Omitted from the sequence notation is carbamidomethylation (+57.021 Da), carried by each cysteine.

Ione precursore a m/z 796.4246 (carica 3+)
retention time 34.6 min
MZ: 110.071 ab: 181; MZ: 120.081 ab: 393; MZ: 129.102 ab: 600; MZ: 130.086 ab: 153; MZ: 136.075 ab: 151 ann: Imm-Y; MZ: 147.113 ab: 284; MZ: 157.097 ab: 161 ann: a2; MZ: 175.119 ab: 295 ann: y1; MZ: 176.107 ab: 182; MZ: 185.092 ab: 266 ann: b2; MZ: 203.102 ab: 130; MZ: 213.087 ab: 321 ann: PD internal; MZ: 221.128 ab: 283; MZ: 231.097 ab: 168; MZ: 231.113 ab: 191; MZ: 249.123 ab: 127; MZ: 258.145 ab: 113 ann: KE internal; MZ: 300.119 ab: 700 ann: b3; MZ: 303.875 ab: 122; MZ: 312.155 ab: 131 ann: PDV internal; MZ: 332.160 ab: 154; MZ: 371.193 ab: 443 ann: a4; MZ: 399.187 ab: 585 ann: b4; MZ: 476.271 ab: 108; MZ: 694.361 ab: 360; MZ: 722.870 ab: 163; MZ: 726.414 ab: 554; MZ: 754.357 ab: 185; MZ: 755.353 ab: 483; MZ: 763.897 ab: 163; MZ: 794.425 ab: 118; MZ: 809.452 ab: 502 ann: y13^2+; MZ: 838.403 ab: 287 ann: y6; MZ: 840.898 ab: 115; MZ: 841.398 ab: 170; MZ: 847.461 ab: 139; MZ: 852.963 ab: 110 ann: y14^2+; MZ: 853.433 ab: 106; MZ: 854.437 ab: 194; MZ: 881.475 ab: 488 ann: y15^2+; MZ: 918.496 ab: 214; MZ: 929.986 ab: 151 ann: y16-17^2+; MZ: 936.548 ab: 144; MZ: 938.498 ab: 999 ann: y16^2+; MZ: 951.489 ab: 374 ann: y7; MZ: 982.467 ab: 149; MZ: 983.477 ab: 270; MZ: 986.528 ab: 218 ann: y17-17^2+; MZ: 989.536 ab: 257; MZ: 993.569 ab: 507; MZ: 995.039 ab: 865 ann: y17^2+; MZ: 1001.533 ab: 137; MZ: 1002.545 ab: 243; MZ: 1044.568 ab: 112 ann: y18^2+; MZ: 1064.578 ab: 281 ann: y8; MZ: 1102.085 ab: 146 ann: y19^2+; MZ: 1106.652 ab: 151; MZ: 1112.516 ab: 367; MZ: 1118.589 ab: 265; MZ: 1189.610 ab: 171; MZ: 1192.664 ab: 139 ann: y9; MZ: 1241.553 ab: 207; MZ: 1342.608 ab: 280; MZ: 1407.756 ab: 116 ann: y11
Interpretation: SPDVINGSPISQKIIYKENER, probability 99%
Modifications: none; Elemental formula: C104H171N29O35; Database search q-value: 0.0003; Protein: Complement factor H (CFH, P08603); Position in protein: 212-232; Taxon: Homo sapiens; Measured neutral mass: 2386.252 Da; Order taken from the database: S1-P2, P9-I10, S11-Q12, Y16-E20

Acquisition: The sample was obtained from Homo sapiens. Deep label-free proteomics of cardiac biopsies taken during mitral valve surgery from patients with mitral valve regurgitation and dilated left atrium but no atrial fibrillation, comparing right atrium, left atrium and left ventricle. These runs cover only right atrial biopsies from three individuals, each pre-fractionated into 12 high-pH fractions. Recorded for this sample: material: right atrium biopsy; clinical group: mitral valve regurgitation; fraction: 7. The proteins had been digested by trypsin. Precursors were fragmented using HCD; instrument: Q Exactive.